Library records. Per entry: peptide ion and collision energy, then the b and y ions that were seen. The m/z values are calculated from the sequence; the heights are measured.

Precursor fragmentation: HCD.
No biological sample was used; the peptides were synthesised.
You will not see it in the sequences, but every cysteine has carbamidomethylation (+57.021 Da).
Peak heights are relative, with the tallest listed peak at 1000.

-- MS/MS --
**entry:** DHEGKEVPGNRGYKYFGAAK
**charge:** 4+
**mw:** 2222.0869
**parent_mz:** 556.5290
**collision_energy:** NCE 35
Mass,I(rel),assignment
714.873,1000,y_13++
147.113,670,y_1
253.093,570,b_2
476.918,400,y_13+++
218.150,340,y_2
346.208,260,y_4
382.136,220,b_3
398.185,220,b_7++
493.277,170,y_5
348.651,160,b_6++
666.346,160,y_12++
696.295,110,b_6
656.340,90,y_6
439.157,80,b_4
567.252,80,b_5
795.363,60,b_7
289.187,50,y_3
764.407,50,y_14++
355.165,30,b_10+++
474.253,30,y_8++
502.764,30,y_9++
703.361,30,y_19+++
828.928,30,y_15++
145.097,20,y_3++
284.130,20,b_5++
509.940,20,y_14+++
614.660,20,y_17+++
127.050,10,b_2++
247.142,10,y_5++
328.674,10,y_6++
392.721,10,y_7++

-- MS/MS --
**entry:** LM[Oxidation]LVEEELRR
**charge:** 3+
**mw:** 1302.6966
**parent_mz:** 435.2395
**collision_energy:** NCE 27
Mass,I(rel),assignment
522.296,1000,y_8++
595.814,290,y_9++
465.754,200,y_7++
261.127,80,b_2
416.220,60,y_6++
222.656,40,y_3++
351.698,40,y_5++
175.119,30,y_1
287.177,20,y_4++
374.211,20,b_3

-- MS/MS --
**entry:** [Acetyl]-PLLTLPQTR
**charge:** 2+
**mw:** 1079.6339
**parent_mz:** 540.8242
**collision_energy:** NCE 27
Mass,I(rel),assignment
715.410,1000,y_6
253.155,860,b_2
501.278,840,y_4
614.362,320,y_5
828.494,320,y_7
366.239,280,b_3
467.286,160,b_4
941.578,90,y_8
414.751,30,y_7++
175.119,20,y_1
276.167,10,y_2
404.225,10,y_3

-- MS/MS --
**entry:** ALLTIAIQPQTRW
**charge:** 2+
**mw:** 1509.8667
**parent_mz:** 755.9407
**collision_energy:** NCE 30
Mass,I(rel),assignment
687.357,1000,y_5
999.537,940,y_8
815.416,620,y_6
928.500,590,y_7
185.128,340,b_2
1112.621,340,y_9
399.260,320,b_4
1213.669,300,y_10
298.213,160,b_3
583.381,160,b_6
512.344,110,b_5
590.305,60,y_4
361.198,50,y_2
1326.753,50,y_11
696.465,30,b_7

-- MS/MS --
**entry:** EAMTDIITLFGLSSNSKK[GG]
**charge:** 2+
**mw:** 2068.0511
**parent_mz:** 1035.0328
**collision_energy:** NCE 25
Mass,I(rel),assignment
1081.564,1000,y_9
934.495,840,y_8
1295.695,820,y_11
764.390,490,y_6
1408.779,490,y_12
661.286,400,b_6
1194.648,290,y_10
774.370,230,b_7
548.202,220,b_5
261.156,200,y_1
677.358,190,y_5
877.474,190,y_7
875.418,170,b_8
988.502,170,b_9
1135.570,140,b_10
869.473,130,y_15++
1192.592,120,b_11
590.326,110,y_4
476.283,90,y_3